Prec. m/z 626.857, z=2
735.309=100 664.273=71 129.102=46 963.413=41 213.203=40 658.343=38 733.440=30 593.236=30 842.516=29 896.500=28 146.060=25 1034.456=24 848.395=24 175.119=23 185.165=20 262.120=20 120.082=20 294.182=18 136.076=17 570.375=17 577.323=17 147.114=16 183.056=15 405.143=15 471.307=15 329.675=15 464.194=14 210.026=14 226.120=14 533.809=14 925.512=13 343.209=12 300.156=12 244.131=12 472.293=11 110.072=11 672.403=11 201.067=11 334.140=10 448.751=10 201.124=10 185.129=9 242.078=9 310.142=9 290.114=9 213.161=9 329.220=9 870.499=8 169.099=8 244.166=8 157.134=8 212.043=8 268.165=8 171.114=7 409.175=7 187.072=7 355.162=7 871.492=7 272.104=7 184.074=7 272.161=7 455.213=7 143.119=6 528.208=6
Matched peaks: y(1) +R (175.119); y(3) +PA (343.209); y(4) +K (471.307); y(5) +V (570.375); y(6) +Y (733.440); y(7) +Y (896.500); y(7)^2 (448.751); y(9)^2 +GL (533.809); y(10)^2 +S (577.323); b(3) +VSG (244.131); b(2)-18 (169.099); b(3)-18 (226.120); immonium Y (136.076)
Candidate: VSGLYYVKPAR (99%)
Modifications: none
Elemental formula: C59H93N15O15
Backbone bonds with an ion: 9 of 10
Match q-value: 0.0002

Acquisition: Species of origin: Danio rerio. Recorded for this sample: material: gastrointestinal tract. The peptides come from proteins digested with trypsin. The instrument in this experiment was Q Exactive HF; ions were fragmented by HCD.